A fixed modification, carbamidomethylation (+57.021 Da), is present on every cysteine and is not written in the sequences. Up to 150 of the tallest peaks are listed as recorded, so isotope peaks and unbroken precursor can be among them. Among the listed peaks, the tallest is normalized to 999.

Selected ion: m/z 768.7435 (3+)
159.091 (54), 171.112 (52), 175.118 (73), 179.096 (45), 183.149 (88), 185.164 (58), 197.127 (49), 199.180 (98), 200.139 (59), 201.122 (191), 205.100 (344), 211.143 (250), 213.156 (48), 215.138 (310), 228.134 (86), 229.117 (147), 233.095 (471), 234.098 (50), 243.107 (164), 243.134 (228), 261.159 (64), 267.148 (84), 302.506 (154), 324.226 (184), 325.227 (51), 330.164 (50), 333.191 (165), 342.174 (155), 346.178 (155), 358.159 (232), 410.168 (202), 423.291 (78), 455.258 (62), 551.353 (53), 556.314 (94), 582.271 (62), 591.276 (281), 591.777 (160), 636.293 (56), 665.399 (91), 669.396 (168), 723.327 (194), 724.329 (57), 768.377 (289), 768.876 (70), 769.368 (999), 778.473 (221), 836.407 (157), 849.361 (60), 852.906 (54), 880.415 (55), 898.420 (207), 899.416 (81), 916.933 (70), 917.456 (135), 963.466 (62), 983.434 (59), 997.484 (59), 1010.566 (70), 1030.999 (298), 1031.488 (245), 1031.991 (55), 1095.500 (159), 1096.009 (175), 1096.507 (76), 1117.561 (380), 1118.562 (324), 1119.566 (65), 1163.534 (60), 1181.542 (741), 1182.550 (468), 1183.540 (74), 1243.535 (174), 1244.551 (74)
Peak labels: [(333.19, "y2"), (636.29, "y5"), (723.33, "y6"), (836.41, "y7"), (983.43, "y8"), (1181.54, "y10"), (591.28, "y10++"), (233.10, "b2"), (346.18, "b3"), (556.31, "b5"), (669.40, "b6"), (1010.57, "b9"), (1163.53, "y10-H2O"), (582.27, "y10-H2O++"), (205.10, "a2"), (324.23, "int(LPL)"), (342.17, "int(VQN)"), (423.29, "int(PLIV)"), (455.26, "int(IVQN)"), (551.35, "int(PLIVQ)"), (665.40, "int(PLIVQN)"), (159.09, "imm(W)"), (234.10, "b2 isotope"), (325.23, "int(LPL) isotope"), (591.78, "y10++ isotope"), (724.33, "y6 isotope"), (1182.55, "y10 isotope")]
Best hit: TMLPLIVQNIPTM[+15.9949]LSSTDWK
Posterior probability: 0.90
Modified residues: oxidation on M13 | Chemical formula: C103H170N24O31S2 | Calculated monoisotopic mass: 2303.1905 Da | Mass error: +7.9 ppm | Source protein: TOG domain-containing protein (100114314, A0A7M7G908) | Protein positions: 353-372 | Measured neutral mass: 2303.209 Da | Order not fixed by the main ion series: T1-M2, P4-L5, V7-N9, P11-T12, S16-D18, W19-K20

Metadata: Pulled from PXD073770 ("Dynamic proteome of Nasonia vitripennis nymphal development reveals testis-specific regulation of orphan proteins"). Species: Nasonia vitripennis. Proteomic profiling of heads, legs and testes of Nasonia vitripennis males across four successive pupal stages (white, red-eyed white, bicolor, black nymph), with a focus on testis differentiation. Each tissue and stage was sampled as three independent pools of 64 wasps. Enzyme used for proteolysis: trypsin. Acquired on Q Exactive HF.